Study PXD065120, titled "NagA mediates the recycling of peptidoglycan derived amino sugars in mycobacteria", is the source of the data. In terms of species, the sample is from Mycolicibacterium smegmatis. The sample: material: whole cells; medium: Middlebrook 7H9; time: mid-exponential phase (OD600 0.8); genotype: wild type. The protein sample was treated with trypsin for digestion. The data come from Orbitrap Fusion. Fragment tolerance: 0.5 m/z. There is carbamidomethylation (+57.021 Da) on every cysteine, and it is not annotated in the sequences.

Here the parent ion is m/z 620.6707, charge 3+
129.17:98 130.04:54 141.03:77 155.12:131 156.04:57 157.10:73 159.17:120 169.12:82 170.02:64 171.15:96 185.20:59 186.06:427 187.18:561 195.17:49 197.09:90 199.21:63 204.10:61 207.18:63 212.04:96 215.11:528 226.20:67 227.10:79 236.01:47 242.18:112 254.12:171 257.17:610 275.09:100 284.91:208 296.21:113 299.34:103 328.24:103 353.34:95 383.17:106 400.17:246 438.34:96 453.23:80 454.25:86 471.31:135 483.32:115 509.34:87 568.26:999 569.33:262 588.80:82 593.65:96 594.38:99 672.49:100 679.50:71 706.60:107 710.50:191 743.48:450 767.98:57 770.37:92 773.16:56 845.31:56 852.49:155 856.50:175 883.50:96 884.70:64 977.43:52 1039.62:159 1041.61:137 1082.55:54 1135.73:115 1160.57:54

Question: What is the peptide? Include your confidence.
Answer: DVIIAATHGVLSDPAPQR - 99%

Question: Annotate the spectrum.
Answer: 400.17 [y3] | 471.31 [y4] | 568.26 [y5] | 284.91 [y5 2+] | 770.37 [y7] | 883.50 [y8] | 1039.62 [y10] | 588.80 [y11 2+] | 710.50 [y14 2+] | 215.11 [b2] | 328.24 [b3] | 977.43 [b10] | 157.10 [y1-H2O] | 383.17 [y3-NH3] | 453.23 [y4-H2O] | 454.25 [y4-NH3] | 197.09 [b2-H2O] | 187.18 [a2] | 569.33 [y5 M+1]

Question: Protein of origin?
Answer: Ribose-phosphate pyrophosphokinase (prs, I7FK71), residues 253 to 270.

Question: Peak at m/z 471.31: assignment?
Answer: m/z 471.31 is assigned as y4, that is, the last 4 residues (APQR), charge 1+.

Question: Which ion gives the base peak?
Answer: The identity of the m/z 568.26 peak is y5: the last 5 residues (PAPQR), charge 1+.